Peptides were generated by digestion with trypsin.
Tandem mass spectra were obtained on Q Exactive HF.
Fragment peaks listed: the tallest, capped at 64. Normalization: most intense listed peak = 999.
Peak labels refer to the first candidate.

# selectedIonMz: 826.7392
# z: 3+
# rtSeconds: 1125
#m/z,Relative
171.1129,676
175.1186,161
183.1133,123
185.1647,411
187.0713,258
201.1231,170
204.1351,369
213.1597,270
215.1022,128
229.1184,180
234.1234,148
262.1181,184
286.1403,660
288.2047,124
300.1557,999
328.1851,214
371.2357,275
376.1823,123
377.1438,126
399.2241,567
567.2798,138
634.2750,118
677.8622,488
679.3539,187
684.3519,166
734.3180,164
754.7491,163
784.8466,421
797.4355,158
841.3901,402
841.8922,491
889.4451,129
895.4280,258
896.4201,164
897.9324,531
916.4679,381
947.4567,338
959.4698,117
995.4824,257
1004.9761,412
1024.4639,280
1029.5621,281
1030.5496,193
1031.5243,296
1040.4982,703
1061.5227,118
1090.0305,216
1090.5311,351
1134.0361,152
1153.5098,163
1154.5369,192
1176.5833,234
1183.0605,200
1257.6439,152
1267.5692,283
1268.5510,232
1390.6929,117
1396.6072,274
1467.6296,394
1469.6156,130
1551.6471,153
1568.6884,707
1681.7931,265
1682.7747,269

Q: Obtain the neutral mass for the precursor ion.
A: 2477.196 Da = 3 × (m/z − 1.00728).

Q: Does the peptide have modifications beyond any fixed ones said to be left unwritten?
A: No modification to report.

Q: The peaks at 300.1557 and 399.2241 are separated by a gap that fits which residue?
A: The spacing of 99.0684 matches valine (V), whose residue mass is 99.0684.

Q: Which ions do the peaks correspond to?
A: b2 (171.1129); int(VL-CO) (185.1647); int(GE) (187.0713); int(EV-CO) (201.1231); y2 (204.1351); int(VL) (213.1597); int(DV) (215.1022); int(EV) (229.1184); int(GEV) (286.1403); b3 (300.1557); int(DVL) (328.1851); y4 (376.1823); b4 (399.2241); b6-H2O (567.2798); y11++ (634.2750); y6 (679.3539); b7 (684.3519); y13++ (734.3180); y14++ (784.8466); b8 (797.4355); y15++ (841.3901); y15++ iso1 (841.8922); y8 (895.4280); y16++ (897.9324); y17++ (947.4567); y18++ (1004.9761); y9 (1024.4639); y19++ (1040.4982); y20++ (1090.0305); y20++ iso1 (1090.5311); y10 (1153.5098); y21++ (1154.5369); y22++ (1183.0605); y11 (1267.5692); y12 (1396.6072); y13 (1467.6296); y14-NH3 (1551.6471); y14 (1568.6884); y15 (1681.7931)

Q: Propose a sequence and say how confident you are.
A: LGEVADVLLTAENEESEFRGDGK (99%)

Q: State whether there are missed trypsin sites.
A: Uncut after R19; total 1.

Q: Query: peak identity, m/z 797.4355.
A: Peak at m/z 797.4355, assigned b8: the first 8 residues (LGEVADVL), charge 1+.